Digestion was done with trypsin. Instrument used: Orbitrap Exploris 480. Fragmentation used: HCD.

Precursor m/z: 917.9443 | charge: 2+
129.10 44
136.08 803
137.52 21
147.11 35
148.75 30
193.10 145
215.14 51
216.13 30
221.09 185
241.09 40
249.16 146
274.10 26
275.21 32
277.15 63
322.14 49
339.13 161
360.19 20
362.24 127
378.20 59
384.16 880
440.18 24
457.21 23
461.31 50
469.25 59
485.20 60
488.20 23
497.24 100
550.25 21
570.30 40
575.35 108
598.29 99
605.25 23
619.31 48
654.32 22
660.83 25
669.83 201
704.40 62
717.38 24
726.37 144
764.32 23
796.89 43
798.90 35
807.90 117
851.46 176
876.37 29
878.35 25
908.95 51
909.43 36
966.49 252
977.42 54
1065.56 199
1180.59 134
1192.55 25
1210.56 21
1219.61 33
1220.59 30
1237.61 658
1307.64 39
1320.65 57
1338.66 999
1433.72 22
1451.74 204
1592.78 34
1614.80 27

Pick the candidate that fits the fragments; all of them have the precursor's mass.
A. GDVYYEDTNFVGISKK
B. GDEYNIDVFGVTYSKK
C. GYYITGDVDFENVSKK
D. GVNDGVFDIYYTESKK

C = GYYITGDVDFENVSKK. How many b and y ions does each candidate match? 3 for A, 3 for B, 22 for C and 3 for D.

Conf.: 90%
Fragment annotation: 129.10 (y1-H2O); 136.08 (imm(Y)); 147.11 (y1); 193.10 (a2); 215.14 (int. IT); 216.13 (int. SK); 221.09 (b2); 249.16 (int. YI-CO); 274.10 (int. TGD); 275.21 (y2); 277.15 (int. YI); 360.19 (int. YIT-H2O); 362.24 (y3); 378.20 (int. YIT); 384.16 (b3); 461.31 (y4); 469.25 (a4); 497.24 (b4); 570.30 (a5); 575.35 (y5); 598.29 (b5); 619.31 (y11^2); 660.83 (y12-H2O^2); 669.83 (y12^2); 704.40 (y6); 726.37 (y13^2); 798.90 (y14-H2O^2); 807.90 (y14^2); 851.46 (y7); 909.43 (precursor-NH3^2); 966.49 (y8); 1065.56 (y9); 1180.59 (y10); 1219.61 (y11-H2O); 1220.59 (y11-NH3); 1237.61 (y11); 1320.65 (y12-H2O); 1338.66 (y12); 1433.72 (y13-H2O); 1451.74 (y13); 1614.80 (y14)